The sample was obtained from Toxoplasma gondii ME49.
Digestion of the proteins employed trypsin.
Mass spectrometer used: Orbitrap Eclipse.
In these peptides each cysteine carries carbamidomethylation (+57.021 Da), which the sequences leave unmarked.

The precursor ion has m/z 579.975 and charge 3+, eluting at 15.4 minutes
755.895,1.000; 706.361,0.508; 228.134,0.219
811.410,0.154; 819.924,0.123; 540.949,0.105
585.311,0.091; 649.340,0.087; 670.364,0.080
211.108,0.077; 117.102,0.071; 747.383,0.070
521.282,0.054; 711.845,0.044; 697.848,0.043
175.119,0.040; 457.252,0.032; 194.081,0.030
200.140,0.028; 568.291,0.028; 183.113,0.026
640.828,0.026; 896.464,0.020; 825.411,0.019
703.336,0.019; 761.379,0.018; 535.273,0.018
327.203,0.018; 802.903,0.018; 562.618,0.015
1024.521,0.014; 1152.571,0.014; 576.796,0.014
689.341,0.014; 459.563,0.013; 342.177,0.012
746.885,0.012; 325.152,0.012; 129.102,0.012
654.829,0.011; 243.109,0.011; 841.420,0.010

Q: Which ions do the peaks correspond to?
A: 175.119: y(1), 670.364: y(6), 457.252: y(8)++, 521.282: y(9)++, 585.311: y(10)++, 649.340: y(11)++, 706.361: y(12)++, 755.895: y(13)++, 819.924: y(14)++, 228.134: b(2), 327.203: b(3), 896.464: y(8)-NH3, 1024.521: y(9)-NH3, 576.796: y(10)-NH3++, 640.828: y(11)-NH3++, 697.848: y(12)-NH3++, 746.885: y(13)-H2O++, 747.383: y(13)-NH3++, 811.410: y(14)-NH3++, 211.108: b(2)-NH3, 200.140: a(2), 243.109: int NQ, 342.177: int QVN

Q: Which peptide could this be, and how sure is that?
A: {"VQVNQQQSRPNANVR": "99%"}

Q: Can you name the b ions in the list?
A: b2 and b3.

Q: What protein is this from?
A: Small GTP binding protein rab1a, putative (TGME49_214770, A0A125YLS2), residues 173 to 187.

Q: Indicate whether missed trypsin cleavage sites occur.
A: It has none.

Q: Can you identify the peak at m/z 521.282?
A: Peak m/z 521.282 -> y(9)++: the last 9 residues (QSRPNANVR), charge 2+.